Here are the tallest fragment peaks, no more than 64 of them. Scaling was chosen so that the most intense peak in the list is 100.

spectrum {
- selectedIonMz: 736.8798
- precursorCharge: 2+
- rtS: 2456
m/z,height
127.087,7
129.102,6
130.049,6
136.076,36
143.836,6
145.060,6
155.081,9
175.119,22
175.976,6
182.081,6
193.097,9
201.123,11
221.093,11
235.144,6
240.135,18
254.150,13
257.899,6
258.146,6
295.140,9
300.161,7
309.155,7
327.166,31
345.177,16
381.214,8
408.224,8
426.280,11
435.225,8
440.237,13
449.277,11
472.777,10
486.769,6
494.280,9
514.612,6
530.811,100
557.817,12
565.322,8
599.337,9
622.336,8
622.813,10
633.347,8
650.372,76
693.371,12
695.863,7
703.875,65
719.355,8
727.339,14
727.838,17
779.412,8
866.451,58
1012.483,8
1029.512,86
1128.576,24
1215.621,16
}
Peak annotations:
y1 +R	175.119
y3 +HQ	440.237
y5 +PI	650.372
y6 +E	779.412
y7 +S	866.451
y8 +Y	1029.512
y9 +V	1128.576
y10 +S	1215.621
b2 +GS	145.060
b3 +L	258.146
b4 +S	345.177
y5-NH3	633.347
y6-H2O++	381.214
y8-NH3	1012.483
b3-H2O	240.135
b4-H2O	327.166
int SL	201.123
imm(Y)	136.076
Potential peptides:
1. GSLSVYSEPIHQR (0.99)
Mods: none
Monoisotopic mass: 1471.7419 Da
Explained intensity: 50%
Bond coverage: 9 of 12
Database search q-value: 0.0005
Precursor neutral mass: 1471.745 Da
Order not shown by the fragments: G1-S2, P9-I10, H11-Q12

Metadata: Digest: trypsin.